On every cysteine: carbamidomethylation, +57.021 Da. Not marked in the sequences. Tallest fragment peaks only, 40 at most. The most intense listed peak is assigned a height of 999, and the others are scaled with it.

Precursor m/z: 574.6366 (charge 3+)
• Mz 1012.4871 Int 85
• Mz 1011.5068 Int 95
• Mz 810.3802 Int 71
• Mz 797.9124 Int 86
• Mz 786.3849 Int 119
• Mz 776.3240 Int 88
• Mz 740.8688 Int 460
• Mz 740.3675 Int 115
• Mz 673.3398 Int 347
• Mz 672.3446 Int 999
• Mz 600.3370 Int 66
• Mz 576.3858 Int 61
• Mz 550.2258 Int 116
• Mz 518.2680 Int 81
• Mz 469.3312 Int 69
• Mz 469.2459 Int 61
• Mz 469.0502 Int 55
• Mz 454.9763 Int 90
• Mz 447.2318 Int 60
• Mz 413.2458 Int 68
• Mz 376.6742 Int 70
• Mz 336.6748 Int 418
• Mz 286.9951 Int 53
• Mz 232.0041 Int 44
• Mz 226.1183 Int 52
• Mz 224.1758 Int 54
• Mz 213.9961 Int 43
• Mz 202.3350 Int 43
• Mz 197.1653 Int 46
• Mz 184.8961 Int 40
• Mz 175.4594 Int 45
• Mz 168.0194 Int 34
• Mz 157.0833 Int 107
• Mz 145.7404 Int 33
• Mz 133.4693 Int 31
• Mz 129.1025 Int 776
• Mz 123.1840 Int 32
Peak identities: {"y4": 447.2318, "y5": 518.2680, "y7": 672.3446, "y7++": 336.6748, "y8": 786.3849, "y10": 1011.5068, "y14++": 740.8688, "b2-H2O": 224.1758, "PQ internal": 226.1183}
Interpretation: KLPKN(+0.98)EPQNPGANSAR (uncertain); else KLPKNEPQ(+0.98)NPGANSAR (outside chance); else KLPKNEPQN(+0.98)PGANSAR (outside chance)
The site of the modification is ambiguous.
Protein's organism: Homo sapiens

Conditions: Sample species: Homo sapiens. The protease used was trypsin. MS/MS fragmentation: HCD.